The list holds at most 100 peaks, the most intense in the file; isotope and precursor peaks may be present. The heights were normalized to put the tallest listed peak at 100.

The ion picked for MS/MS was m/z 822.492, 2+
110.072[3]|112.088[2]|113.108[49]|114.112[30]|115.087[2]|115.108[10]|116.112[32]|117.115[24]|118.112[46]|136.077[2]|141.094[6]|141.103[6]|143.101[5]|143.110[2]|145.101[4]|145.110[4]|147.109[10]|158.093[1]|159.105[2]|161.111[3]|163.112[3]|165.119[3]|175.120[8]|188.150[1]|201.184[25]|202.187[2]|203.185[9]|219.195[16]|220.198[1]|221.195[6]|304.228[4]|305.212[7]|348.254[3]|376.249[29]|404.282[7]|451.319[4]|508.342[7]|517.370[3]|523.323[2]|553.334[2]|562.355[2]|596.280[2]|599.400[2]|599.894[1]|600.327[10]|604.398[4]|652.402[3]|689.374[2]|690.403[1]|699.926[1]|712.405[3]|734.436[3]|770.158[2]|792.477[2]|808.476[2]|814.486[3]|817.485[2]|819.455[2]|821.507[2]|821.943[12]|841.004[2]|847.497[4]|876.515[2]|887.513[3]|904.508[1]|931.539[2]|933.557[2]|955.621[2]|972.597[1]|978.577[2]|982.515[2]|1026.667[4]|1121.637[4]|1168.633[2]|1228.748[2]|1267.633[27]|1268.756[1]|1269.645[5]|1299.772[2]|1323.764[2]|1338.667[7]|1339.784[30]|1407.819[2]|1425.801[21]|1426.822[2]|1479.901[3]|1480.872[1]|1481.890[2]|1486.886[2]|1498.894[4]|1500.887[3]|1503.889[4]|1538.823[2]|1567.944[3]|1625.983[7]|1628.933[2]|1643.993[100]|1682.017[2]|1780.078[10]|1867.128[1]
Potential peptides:
* (+304.21)-AFK(+304.21)AW(+15.99)AVAR (40%)
Peak assignments: 112.088 Imm-R-NH3; 113.108 reporter; 114.112 reporter; 115.108 reporter; 116.112 reporter; 117.115 reporter; 118.112 reporter; 158.093 y(1)-NH3; 175.120 y(1); 305.212 cleaved tag; 348.254 a(1); 376.249 b(1); 523.323 b(2); 689.374 y(6); 699.926 b(7)^2; 955.621 b(3); 1026.667 b(4); 1228.748 b(5); 1268.756 y(8); 1299.772 b(6); 1643.993 p

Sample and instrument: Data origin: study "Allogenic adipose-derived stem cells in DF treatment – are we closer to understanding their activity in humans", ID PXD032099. The sample analysed here came from Homo sapiens. Sample conditions: material: wound scraping; clinical group: neuropathic diabetic foot ulcer. For digestion, trypsin was used. Mass spectrometer used: Q Exactive. Processing: isotope clusters collapsed and converted to charge 1; other peaks left as measured.